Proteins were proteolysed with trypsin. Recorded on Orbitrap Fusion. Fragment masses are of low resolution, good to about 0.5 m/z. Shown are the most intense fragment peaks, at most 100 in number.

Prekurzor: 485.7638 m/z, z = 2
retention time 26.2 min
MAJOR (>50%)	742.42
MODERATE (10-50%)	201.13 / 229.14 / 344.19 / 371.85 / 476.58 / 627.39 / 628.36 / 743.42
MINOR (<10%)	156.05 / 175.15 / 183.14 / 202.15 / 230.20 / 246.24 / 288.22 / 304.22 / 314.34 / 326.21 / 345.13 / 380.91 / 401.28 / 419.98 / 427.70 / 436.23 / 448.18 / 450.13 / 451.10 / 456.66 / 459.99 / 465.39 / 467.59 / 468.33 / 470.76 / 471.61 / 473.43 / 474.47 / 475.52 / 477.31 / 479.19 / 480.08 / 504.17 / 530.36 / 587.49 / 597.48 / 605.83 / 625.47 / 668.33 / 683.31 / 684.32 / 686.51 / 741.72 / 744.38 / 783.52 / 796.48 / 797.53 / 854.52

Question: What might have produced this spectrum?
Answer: DIDPEIIR
Match confidence: firm, 99%
Other contenders: none found

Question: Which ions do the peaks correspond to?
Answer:
201.13	a2
229.14	b2
288.22	y2
314.34	y5++
326.21	b3-H2O
344.19	b3
371.85	y6++
476.58	prec-H2O++
627.39	y5
628.36	y5 isotope
683.31	b6
684.32	b6 isotope
742.42	y6
743.42	y6 isotope